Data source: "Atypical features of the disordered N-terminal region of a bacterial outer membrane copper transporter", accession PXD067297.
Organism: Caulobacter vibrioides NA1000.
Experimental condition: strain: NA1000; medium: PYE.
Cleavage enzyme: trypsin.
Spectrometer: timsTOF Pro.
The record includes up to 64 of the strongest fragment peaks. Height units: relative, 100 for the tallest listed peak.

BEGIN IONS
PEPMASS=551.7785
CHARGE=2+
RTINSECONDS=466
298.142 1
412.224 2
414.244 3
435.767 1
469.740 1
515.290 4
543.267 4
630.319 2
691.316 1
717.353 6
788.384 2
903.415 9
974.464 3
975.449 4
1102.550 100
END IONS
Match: KADASDTPAAR, confident
Elemental formula: C44H75N15O18
Calculated monoisotopic mass: 1101.5415 Da
Precursor error: +0.9 ppm
Explained intensity: 93%
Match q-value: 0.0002
Source protein: Two-component receiver protein CleD (cleD, A0A0H3CCM2)
Measured neutral mass: 1101.542 Da
Stretches of unproven order: P8-R11
Fragment matches:
414.244 → y4
515.290 → y5
630.319 → y6
717.353 → y7
788.384 → y8
903.415 → y9
974.464 → y10
298.142 → b3-17
543.267 → precursor-17^2
1102.550 → precursor